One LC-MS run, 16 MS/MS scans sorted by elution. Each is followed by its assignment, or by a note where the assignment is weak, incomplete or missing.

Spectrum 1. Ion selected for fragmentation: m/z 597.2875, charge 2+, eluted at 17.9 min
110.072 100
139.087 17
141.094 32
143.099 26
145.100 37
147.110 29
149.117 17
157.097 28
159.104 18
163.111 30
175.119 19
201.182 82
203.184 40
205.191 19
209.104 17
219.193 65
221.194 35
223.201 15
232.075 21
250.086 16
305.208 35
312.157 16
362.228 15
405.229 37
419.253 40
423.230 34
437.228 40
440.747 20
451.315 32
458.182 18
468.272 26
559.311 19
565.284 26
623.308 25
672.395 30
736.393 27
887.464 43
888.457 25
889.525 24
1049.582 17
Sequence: (+304.21)-GNM(+15.99)IHAC(+57.02)A (more likely than not, 70%)
Neutral mass: 1192.560 Da
Explained peaks: 110.072 (imm. H), 437.228 (b5²⁺), 305.208 (whole tag), 672.395 (b4-CH4SO), 736.393 (b4), 565.284 (prec-CH4SO²⁺), 623.308 (b3), 232.075 (y2-H2O), 559.311 (b3-CH4SO), 458.182 (y4), 250.086 (y2), 362.228 (b1)

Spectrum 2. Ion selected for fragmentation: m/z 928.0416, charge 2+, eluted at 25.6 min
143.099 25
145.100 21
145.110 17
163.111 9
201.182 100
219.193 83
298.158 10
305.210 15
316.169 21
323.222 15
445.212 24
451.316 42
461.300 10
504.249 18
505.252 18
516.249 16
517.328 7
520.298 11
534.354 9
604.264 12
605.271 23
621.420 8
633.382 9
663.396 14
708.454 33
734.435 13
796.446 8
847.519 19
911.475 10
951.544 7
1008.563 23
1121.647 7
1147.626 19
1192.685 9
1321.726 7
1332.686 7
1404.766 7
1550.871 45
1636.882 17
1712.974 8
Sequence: TK(+304.21)EALGGADSGLK(+304.21) (almost certain, 99%)
Modifications: an iTRAQ 8-plex tag on K2 and an iTRAQ 8-plex tag on K13 | Precursor mass error: +0.8 ppm | Neutral mass: 1854.069 Da | Order taken from the database: T1-K2, G7-D9, G11-L12
Explained peaks: 451.316 (y1), 708.454 (y4), 1008.563 (y8), 1147.626 (b9), 847.519 (b5), 305.210 (whole tag), 663.396 (b3), 734.435 (b4), 534.354 (b2), 1192.685 (y10), 621.420 (y3), 517.328 (b2-NH3), 1321.726 (y11), 1121.647 (y9), 1404.766 (b12), 951.544 (y7)

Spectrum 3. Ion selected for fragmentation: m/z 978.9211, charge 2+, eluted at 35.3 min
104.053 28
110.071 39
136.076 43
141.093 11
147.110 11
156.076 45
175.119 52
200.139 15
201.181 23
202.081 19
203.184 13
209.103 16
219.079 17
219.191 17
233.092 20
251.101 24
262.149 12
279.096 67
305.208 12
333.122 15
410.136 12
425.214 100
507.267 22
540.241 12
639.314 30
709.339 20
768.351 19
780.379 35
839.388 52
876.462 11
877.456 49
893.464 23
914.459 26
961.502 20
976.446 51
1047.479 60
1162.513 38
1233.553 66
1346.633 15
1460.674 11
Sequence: YDMSNIADAHAEVDYSR (almost certain, 99%)
Modifications: none | Precursor mass error: -2.2 ppm | Neutral mass: 1955.828 Da | Order taken from the database: Y1-D2
Explained peaks: 425.214 (y3), 279.096 (b2), 1233.553 (y11), 1047.479 (y9), 175.119 (y1), 839.388 (y7), 976.446 (y8), 136.076 (imm. Y), 110.071 (imm. H), 1162.513 (y10), 639.314 (y5), 104.053 (imm. M), 251.101 (a2), 768.351 (y6), 202.081 (SN internal), 219.079 (MS internal), 209.103 (AH internal), 1346.633 (y12), 333.122 (MSN internal), 410.136 (b3), 540.241 (y4), 262.149 (y2), 1460.674 (y13)

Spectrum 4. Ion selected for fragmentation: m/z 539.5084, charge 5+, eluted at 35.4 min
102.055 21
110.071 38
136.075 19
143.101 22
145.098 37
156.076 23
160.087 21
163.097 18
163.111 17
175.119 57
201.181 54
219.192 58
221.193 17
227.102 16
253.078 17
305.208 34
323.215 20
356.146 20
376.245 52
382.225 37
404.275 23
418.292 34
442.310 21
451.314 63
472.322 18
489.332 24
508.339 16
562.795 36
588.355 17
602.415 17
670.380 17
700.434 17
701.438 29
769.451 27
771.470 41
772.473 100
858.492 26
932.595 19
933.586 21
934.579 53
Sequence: (+304.21)-IDHVPEEVTEEDLK(+304.21)K(+304.21) (more likely than not, 80%)
Neutral mass: 2692.506 Da
Explained peaks: 451.314 (y1), 110.071 (imm. H), 562.795 (b7²⁺), 418.292 (b1), 305.208 (whole tag), 769.451 (b4), 442.310 (y2²⁺), 102.055 (imm. E), 670.380 (b3)

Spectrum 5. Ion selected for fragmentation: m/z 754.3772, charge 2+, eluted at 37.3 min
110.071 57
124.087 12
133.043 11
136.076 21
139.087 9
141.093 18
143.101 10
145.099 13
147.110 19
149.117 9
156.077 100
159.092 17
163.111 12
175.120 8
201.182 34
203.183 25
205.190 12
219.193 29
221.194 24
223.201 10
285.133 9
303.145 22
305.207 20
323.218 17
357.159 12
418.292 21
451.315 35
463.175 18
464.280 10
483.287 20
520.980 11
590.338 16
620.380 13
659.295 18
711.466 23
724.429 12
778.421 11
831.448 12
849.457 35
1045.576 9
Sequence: (+304.21)-LGDTSAPVC(+57.02)FH (almost certain, 99%)
Modifications: an iTRAQ 8-plex tag on the N-terminus and carbamidomethylation on C9 | Precursor mass error: -3.0 ppm | Neutral mass: 1506.740 Da | Order taken from the database: G2-D3, T4-S5, P7-V8
Explained peaks: 156.077 (y1), 110.071 (imm. H), 849.457 (b6), 303.145 (y2), 418.292 (b1), 659.295 (y5), 463.175 (y3), 590.338 (b3), 831.448 (b6-H2O), 357.159 (PVC(+57.02) internal), 778.421 (b5), 133.043 (imm. C(cam)), 285.133 (y2-H2O), 1045.576 (b8)

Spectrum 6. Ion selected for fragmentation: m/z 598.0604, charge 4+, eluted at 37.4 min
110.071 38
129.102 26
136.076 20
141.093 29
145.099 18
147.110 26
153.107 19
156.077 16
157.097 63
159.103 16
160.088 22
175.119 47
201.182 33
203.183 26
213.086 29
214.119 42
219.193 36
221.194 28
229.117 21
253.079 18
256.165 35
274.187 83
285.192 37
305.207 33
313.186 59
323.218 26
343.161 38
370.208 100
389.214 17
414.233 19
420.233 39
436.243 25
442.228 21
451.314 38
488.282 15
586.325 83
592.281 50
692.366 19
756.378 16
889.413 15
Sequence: (+304.21)-DGDFK(+304.21)PDFENQVDVR (almost certain, 99%)
Modifications: an iTRAQ 8-plex tag on the N-terminus and an iTRAQ 8-plex tag on K5 | Precursor mass error: -1.9 ppm | Neutral mass: 2388.212 Da | Order taken from the database: G2-D3, F4-K5, P6-D7, F8-Q11
Explained peaks: 274.187 (y2), 586.325 (b5²⁺), 592.281 (b3), 175.119 (y1), 420.233 (b1), 343.161 (QVD internal), 442.228 (QVDV internal), 692.366 (b7²⁺), 389.214 (y3), 488.282 (y4)

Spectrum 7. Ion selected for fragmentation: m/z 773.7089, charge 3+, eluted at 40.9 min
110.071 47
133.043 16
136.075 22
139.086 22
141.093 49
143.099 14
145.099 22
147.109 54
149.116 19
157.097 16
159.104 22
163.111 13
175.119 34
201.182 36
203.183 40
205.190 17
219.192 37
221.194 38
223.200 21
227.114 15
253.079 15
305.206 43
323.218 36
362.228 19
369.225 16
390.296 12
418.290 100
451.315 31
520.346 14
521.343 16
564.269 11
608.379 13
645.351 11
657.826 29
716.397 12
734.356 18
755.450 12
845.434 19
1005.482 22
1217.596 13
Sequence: (+304.21)-GPWAEC(+57.02)PPDTAVC(+57.02)GLQTR (highly likely, 85%)
Modifications: an iTRAQ 8-plex tag on the N-terminus, carbamidomethylation on C6 and carbamidomethylation on C13 | Precursor mass error: -1.8 ppm | Neutral mass: 2318.105 Da | Order taken from the database: P2-A4, P8-V12, C13-T17
Explained peaks: 175.119 (y1), 657.826 (y12²⁺), 1005.482 (b6), 845.434 (b5), 362.228 (b1), 734.356 (y6), 133.043 (imm. C(cam)), 1217.596 (y11), 716.397 (b4)

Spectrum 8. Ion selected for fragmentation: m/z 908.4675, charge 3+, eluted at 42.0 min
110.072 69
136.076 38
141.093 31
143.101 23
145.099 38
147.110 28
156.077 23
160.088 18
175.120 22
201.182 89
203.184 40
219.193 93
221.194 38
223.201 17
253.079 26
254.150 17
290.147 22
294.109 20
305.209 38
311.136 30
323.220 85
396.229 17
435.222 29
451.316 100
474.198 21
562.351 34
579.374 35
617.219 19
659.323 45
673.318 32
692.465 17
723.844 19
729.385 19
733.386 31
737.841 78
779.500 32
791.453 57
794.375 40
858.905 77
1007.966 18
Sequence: (+304.21)-QFEN(-17.03)DLSSHELEVESIQK(+304.21) (less likely, 20%); (+304.21)-Q(-17.03)FENDLSSHELEVESIQK(+304.21) (less likely, 20%)
Neutral mass: 2722.381 Da
Explained peaks, taking the likeliest candidate: 451.316 (y1), 737.841 (b10²⁺), 858.905 (b12²⁺), 110.072 (imm. H), 794.375 (b11²⁺), 579.374 (y2), 562.351 (y2-NH3), 673.318 (b9²⁺), 779.500 (y4), 1007.966 (b15-NH3²⁺), 692.465 (y3)

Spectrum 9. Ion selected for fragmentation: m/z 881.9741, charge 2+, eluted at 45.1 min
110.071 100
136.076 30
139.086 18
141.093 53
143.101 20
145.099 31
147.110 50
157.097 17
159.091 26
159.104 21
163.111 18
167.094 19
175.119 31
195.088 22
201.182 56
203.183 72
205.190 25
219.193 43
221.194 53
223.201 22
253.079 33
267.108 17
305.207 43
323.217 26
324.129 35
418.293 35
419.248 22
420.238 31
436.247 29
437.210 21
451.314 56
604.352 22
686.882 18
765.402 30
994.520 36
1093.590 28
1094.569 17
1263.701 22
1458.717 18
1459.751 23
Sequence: (+304.21)-MGPIEFDMSK(+304.21) (less likely, 25%)
Neutral mass: 1761.934 Da
Explained peaks: 451.314 (y1), 436.247 (b1), 1094.569 (b7)

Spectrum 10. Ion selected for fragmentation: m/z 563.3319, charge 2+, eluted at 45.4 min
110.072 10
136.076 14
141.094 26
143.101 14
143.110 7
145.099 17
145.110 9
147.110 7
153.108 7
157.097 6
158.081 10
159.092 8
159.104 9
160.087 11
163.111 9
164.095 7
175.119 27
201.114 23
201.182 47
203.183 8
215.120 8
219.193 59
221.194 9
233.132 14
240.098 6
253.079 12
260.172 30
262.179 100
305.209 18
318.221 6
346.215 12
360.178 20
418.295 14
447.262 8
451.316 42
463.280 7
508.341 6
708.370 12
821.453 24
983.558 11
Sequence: unassigned
Neutral mass: 1124.649 Da

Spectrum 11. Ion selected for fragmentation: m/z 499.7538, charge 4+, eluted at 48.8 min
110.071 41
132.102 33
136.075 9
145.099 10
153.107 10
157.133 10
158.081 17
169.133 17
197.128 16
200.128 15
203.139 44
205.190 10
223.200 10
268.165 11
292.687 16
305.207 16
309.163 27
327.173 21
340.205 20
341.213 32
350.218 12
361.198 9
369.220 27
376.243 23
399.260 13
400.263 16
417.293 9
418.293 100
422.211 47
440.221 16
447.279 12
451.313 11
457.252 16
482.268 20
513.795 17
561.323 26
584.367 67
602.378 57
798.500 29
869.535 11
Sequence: no peptide assigned
Neutral mass: 1994.986 Da

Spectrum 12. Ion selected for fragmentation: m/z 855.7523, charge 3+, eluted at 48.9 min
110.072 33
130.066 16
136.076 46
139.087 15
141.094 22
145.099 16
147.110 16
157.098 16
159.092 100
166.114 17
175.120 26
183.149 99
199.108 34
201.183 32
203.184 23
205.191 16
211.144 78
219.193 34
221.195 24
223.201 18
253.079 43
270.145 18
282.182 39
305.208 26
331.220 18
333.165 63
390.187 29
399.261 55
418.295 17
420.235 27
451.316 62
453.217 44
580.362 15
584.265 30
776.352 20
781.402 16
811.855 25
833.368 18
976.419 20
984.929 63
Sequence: (+304.21)-DFVDSVHC(+57.02)TADNTSDVVPIAV (more likely than not, 80%)
Neutral mass: 2564.235 Da
Explained peaks: 984.929 (b15²⁺), 399.261 (y4), 110.072 (imm. H), 420.235 (b1), 776.352 (b11²⁺), 976.419 (b15-NH3²⁺), 833.368 (b12²⁺), 781.402 (b4)

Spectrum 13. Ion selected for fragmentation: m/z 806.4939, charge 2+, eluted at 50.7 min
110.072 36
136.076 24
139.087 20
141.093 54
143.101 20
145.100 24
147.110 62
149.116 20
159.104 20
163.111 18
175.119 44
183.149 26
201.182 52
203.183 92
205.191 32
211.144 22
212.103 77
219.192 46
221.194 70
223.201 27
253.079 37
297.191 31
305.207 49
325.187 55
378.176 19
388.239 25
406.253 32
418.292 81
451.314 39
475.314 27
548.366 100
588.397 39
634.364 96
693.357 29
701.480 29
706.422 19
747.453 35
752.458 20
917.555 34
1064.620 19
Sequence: (+304.21)-TIDILGFPK(+304.21) (almost certain, 99%)
Modifications: an iTRAQ 8-plex tag on the N-terminus and an iTRAQ 8-plex tag on K9 | Precursor mass error: -7.7 ppm | Neutral mass: 1610.973 Da | Order taken from the database: I2-D3
Explained peaks: 548.366 (y2), 634.364 (b3), 305.207 (whole tag), 451.314 (y1), 747.453 (b4), 917.555 (b6), 406.253 (b1), 752.458 (y4), 1064.620 (b7)

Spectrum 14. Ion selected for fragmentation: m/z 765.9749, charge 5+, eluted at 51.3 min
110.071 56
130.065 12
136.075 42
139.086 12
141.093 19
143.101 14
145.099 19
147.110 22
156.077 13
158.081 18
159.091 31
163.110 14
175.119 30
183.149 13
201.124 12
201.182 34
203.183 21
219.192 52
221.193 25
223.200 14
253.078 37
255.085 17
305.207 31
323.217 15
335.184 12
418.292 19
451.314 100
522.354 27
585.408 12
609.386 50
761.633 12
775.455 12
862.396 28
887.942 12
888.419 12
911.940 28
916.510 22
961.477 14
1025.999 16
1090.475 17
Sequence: (+304.21)-MGFPLWFHC(+57.02)ENVVEPNSGDHADC(+57.02)LVSAK(+304.21) with an M+1 precursor (highly likely, 85%)
Modifications: an iTRAQ 8-plex tag on the N-terminus, carbamidomethylation on C9, carbamidomethylation on C23 and an iTRAQ 8-plex tag on K28 | Neutral mass: 3824.838 Da (M+1 peak) | Order taken from the database: M1-N11, P15-V25
Explained peaks: 451.314 (y1), 110.071 (imm. H), 609.386 (y3), 159.091 (imm. W), 862.396 (b11²⁺), 911.940 (b12²⁺), 522.354 (y2), 1025.999 (b14²⁺), 961.477 (b13²⁺), 887.942 (y14²⁺)

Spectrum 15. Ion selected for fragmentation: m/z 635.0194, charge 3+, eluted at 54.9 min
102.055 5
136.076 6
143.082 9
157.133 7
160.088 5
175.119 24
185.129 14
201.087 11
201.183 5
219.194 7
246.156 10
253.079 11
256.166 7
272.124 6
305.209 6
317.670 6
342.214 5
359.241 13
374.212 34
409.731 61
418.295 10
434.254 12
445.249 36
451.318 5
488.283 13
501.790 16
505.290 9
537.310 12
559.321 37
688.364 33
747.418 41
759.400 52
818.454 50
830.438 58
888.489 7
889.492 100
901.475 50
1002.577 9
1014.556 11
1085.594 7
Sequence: (+304.21)-EAELAALAAAEAELAR (almost certain, 99%)
Modifications: an iTRAQ 8-plex tag on the N-terminus | Precursor mass error: -0.1 ppm | Neutral mass: 1902.036 Da | Order taken from the database: E3-L4
Explained peaks: 889.492 (b6), 830.438 (y8), 759.400 (y7), 818.454 (b5), 901.475 (y9), 747.418 (b4), 559.321 (y5), 688.364 (y6), 175.119 (y1), 185.129 (LA internal), 359.241 (y3), 488.283 (y4), 434.254 (b1), 1014.556 (y10), 201.087 (AE internal), 246.156 (y2), 143.082 (AA internal), 505.290 (b2), 1002.577 (b7), 157.133 (LA-CO internal), 256.166 (LAA internal), 1085.594 (y11), 272.124 (AAE internal), 342.214 (y3-NH3), 102.055 (imm. E)

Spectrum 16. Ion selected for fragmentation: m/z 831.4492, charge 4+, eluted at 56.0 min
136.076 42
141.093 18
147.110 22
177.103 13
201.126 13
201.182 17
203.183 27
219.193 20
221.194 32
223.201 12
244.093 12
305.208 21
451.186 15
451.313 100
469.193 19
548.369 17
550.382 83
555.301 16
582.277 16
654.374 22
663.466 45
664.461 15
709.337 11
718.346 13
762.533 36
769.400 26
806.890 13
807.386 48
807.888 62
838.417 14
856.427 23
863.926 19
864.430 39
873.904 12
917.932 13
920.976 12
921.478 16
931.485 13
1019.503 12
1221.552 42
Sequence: (+304.21)-SYVDSYSDLTVDNAQIASDLVVLVK(+304.21) (highly likely, 90%)
Modifications: an iTRAQ 8-plex tag on the N-terminus and an iTRAQ 8-plex tag on K25 | Precursor mass error: -3.9 ppm | Neutral mass: 3321.768 Da | Order taken from the database: S1-Y2, S7-D8, L9-V21
Explained peaks: 451.313 (y1), 550.382 (y2), 663.466 (y3), 1221.552 (b8), 136.076 (imm. Y), 762.533 (y4), 769.400 (b4), 856.427 (b5), 654.374 (b3), 305.208 (whole tag), 555.301 (b2), 838.417 (b5-H2O), 1019.503 (b6)

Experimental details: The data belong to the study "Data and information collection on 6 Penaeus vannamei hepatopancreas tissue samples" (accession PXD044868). Sample organism: Penaeus vannamei. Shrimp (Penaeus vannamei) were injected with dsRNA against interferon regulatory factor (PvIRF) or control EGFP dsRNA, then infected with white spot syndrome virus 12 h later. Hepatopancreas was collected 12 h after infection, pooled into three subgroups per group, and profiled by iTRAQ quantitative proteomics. Sample details: material: hepatopancreas; treatment: white spot syndrome virus infection; time: 12 h post infection. Proteins were subjected to digestion with trypsin. The mass spectrometer used for acquisition was Q Exactive HF.